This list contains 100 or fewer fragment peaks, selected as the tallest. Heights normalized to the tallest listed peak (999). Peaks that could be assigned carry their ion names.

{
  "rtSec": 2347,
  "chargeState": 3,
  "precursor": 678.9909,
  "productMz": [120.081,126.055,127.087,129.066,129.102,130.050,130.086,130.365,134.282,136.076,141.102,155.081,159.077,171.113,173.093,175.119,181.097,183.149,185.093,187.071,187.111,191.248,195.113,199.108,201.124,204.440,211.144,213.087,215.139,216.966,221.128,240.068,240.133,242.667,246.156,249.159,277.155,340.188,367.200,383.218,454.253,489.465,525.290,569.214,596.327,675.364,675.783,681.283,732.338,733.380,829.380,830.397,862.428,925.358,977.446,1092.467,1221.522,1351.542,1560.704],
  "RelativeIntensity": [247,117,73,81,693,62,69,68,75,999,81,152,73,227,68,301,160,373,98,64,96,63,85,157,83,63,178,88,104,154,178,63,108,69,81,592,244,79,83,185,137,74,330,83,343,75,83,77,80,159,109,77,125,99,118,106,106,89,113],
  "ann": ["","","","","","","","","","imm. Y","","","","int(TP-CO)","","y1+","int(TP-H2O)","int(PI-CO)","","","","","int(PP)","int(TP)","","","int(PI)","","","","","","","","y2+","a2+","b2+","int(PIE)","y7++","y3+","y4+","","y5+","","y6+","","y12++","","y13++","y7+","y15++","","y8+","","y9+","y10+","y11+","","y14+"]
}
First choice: IYTPPIEEDDEHAAAHAR [99%]
Chemical formula: C88H131N25O31; Precursor error: +3.2 ppm; Explained intensity: 60%

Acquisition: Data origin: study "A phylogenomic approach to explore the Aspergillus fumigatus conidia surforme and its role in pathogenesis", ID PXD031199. Experimental condition: material: conidial surface peptides (trypsin shaving); medium: potato dextrose agar. The protease used was trypsin. Data were collected on Q Exactive HF.